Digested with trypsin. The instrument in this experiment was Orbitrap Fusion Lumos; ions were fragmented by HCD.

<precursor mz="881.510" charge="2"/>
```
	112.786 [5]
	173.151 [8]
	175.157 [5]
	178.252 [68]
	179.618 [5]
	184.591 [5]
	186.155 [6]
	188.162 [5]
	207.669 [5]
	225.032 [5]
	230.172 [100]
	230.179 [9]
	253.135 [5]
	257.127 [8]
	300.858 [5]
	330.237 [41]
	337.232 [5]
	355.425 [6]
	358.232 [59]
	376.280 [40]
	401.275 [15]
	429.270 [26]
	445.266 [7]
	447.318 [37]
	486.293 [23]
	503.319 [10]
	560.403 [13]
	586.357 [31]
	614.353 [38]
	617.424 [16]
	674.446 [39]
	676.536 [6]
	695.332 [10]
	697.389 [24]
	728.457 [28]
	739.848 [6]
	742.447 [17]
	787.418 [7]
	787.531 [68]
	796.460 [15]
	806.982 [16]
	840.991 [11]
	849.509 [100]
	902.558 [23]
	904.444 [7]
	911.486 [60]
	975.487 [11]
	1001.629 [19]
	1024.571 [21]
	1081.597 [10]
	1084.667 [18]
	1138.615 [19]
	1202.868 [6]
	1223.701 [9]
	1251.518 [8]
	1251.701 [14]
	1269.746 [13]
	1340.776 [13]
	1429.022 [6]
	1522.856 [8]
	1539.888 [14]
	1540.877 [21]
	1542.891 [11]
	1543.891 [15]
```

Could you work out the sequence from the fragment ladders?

With m/z 881.510 and charge 2+, the precursor has a neutral mass of 1761.005 Da.

y fragments, read from the C-terminus, starting with one water and one proton (19.018):
y1 376.280: +357.262 = K(+229.16)
y2 447.318: +71.038 = A
y3 560.403: +113.085 = L/I
y4 617.424: +57.021 = G
y5 674.446: +57.022 = G
y6 787.531: +113.085 = L/I
y7 902.558: +115.027 = D
y8 1001.629: +99.071 = V
Gap between the last y ion and the whole peptide (MH+): 760.38 = a stretch that the mass alone does not identify

Start at 1.007 (a proton) and follow the b series from the N-terminus:
b1 358.232: +357.225 = Q with the terminal +229.16
b2 429.270: +71.038 = A
b3 486.293: +57.023 = G
b4 614.353: +128.060 = Q
b(n) 975.487: +361.134 = a stretch that the mass alone does not identify

From b 614.353, y 1001.629 and the neutral mass: 147.04 = M(+15.99)

matched_peptide = [TMT6plex]-QAGQM[Oxidation]VDLGGIAK[TMT6plex]; calculated_mass = 1760.986 Da. Note that the steps do not separate L from I.

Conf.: confident, 99%
Ions assigned:
y1 +K[TMT6plex]: 376.280
y2 +A: 447.318
y3 +I: 560.403
y4 +G: 617.424
y5 +G: 674.446
y6 +L: 787.531
y7 +D: 902.558
y8 +V: 1001.629
b1 +[TMT6plex]-Q: 358.232
b2 +A: 429.270
b3 +G: 486.293
b4 +Q: 614.353
b7 +M[Oxidation]VD: 975.487
y9-CH4SO: 1084.667
y11-CH4SO: 1269.746
b5-CH4SO: 697.389
b6-CH4SO: 796.460
b7-CH4SO: 911.486
b8-CH4SO: 1024.571
b9-CH4SO: 1081.597
b10-CH4SO: 1138.615
b11-CH4SO: 1251.701
a1: 330.237
a2: 401.275
a4: 586.357
parent-CH4SO²⁺: 849.509
internal-AGQ: 257.127
whole tag: 230.172